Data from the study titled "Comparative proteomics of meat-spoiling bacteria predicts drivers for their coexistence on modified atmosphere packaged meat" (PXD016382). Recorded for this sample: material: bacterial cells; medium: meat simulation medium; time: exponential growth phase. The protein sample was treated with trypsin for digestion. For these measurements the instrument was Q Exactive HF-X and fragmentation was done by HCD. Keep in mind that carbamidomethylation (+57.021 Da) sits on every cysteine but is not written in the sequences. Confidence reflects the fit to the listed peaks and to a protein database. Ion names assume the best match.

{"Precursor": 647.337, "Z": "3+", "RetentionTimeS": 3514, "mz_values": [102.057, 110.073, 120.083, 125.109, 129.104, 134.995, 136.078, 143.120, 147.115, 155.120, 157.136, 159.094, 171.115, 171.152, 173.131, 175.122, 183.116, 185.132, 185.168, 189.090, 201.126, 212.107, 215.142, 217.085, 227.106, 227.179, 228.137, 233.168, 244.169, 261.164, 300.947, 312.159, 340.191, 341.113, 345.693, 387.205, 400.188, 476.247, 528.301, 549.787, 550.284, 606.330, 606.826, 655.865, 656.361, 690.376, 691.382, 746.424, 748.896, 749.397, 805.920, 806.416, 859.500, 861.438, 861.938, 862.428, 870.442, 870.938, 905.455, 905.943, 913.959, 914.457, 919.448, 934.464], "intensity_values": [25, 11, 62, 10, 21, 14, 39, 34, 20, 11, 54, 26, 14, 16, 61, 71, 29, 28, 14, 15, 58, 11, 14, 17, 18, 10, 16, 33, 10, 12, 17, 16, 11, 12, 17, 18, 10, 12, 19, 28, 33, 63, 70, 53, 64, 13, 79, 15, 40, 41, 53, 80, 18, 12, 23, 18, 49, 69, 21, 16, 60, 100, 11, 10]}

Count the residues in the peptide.
Length: 16 residues.

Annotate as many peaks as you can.
  175.122 y1 +R
  387.205 y3 +PD
  690.376 y5 +FR
  345.693 y5²⁺
  476.247 y7²⁺ +FN
  549.787 y8²⁺ +F
  606.330 y9²⁺ +I
  655.865 y10²⁺ +V
  691.382 y11²⁺ +A
  748.896 y12²⁺ +D
  805.920 y13²⁺ +N
  870.442 y14²⁺ +E
  913.959 y15²⁺ +S
  201.126 b2 +LS
  934.464 y7-NH3
  861.438 y14-H2O²⁺
  183.116 b2-H2O
  312.159 b3-H2O
  173.131 a2
  143.120 int AV-CO
  171.115 int AV
  189.090 int SE-CO
  217.085 int SE
  233.168 int IF-CO
  261.164 int IF
  400.188 int NDAV
  102.057 Imm-E
  120.083 Imm-F
  550.284 y8²⁺ M+1
  656.361 y10²⁺ M+1
  749.397 y12²⁺ M+1
  806.416 y13²⁺ M+1
  861.938 y14-H2O²⁺ M+1
  870.938 y14²⁺ M+1
  914.457 y15²⁺ M+1

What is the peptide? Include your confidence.
#1 LSENDAVIFFNFRPDR (secure, 99%)

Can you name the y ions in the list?
y1, y3, y5, y7, y8, y9, y10, y11, y12, y13, y14 and y15.

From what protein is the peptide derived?
2,3-bisphosphoglycerate-independent phosphoglycerate mutase (pgm, A0A2X0R8V4, Brochothrix thermosphacta), residues 248 to 263; it is shared, with other genes numbering 1.

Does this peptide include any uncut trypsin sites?
None were missed.